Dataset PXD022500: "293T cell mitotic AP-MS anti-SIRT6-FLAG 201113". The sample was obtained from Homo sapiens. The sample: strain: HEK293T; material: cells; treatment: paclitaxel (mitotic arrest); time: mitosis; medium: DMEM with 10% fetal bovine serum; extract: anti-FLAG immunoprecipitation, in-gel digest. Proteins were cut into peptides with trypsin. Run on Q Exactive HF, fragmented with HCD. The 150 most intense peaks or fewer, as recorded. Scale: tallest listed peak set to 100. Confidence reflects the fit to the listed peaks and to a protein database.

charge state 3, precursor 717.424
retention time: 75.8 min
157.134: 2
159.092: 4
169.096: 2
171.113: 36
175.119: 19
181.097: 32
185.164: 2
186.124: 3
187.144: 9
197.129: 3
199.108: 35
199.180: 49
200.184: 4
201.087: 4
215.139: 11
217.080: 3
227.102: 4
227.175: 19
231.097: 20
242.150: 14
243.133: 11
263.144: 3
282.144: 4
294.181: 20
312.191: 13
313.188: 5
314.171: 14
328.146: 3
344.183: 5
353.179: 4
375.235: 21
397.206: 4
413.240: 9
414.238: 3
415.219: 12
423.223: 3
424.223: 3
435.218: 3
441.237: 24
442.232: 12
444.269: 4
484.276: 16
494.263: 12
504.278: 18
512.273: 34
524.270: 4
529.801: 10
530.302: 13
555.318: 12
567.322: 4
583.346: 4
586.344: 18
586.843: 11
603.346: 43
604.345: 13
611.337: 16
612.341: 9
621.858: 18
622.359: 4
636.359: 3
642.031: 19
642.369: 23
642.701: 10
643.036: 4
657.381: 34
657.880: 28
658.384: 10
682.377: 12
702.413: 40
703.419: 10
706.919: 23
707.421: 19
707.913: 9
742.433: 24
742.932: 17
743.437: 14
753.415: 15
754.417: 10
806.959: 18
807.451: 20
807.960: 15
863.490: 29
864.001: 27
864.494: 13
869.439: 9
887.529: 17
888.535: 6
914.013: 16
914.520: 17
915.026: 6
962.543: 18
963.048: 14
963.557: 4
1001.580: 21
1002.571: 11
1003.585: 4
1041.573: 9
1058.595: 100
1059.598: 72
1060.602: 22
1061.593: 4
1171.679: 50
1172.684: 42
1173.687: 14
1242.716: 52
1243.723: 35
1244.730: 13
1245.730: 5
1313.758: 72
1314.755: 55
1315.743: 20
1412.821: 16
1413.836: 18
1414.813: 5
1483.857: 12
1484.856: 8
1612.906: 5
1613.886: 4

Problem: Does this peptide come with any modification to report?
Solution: Yes. The peptide carries the following: carbamidomethylation on K14.

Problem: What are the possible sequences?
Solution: ILPTLEAVAALGNK[+57.0215]VVESLR
Chance of being right: 90%
Lower-ranked matches: n/a

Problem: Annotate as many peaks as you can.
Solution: 171.113 int. AV | 175.119 y1 | 181.097 int. PT-H2O | 187.144 int. TL-CO | 197.129 int. TL-H2O | 199.108 int. PT | 199.180 a2 | 200.184 a2 iso1 | 201.087 int. EA | 215.139 int. TL | 217.080 int. ES | 227.175 b2 | 242.150 int. AVA | 243.133 int. LE | 294.181 int. LPT-H2O | 312.191 int. LPT | 313.188 int. AVAA | 314.171 int. LEA | 344.183 int. TLE | 375.235 y3 | 413.240 int. LEAV | 415.219 int. TLEA | 441.237 int. PTLE | 444.269 y7(2+) | 504.278 y4 | 512.273 int. PTLEA | 529.801 y9(2+) | 586.344 y10(2+) | 586.843 y10(2+) iso1 | 603.346 y5 | 604.345 y5 iso1 | 611.337 int. PTLEAV | 612.341 int. PTLEAV iso1 | 621.858 y11(2+) | 622.359 y11(2+) iso1 | 642.031 y18(3+) | 642.369 y18(3+) iso1 | 642.701 y18(3+) iso2 | 643.036 y18(3+) iso3 | 657.381 y12(2+) | 657.880 y12(2+) iso1 | 658.384 y12(2+) iso2 | 702.413 y6 | 703.419 y6 iso1 | 706.919 y13(2+) | 707.421 y13(2+) iso1 | 742.433 y14(2+) | 742.932 y14(2+) iso1 | 743.437 y14(2+) iso2 | 806.959 y15(2+) | 863.490 y16(2+) | 887.529 y7 | 888.535 y7 iso1 | 914.013 y17(2+) | 914.520 y17(2+) iso1 | 915.026 y17(2+) iso2 | 962.543 y18(2+) | 963.048 y18(2+) iso1 | 963.557 y18(2+) iso2 | 1001.580 y8 | 1041.573 y9-NH3 | 1058.595 y9 | 1059.598 y9 iso1 | 1060.602 y9 iso2 | 1171.679 y10 | 1172.684 y10 iso1 | 1173.687 y10 iso2 | 1242.716 y11 | 1243.723 y11 iso1 | 1244.730 y11 iso2 | 1245.730 y11 iso3 | 1313.758 y12 | 1314.755 y12 iso1 | 1412.821 y13 | 1413.836 y13 iso1 | 1483.857 y14 | 1484.856 y14 iso1 | 1612.906 y15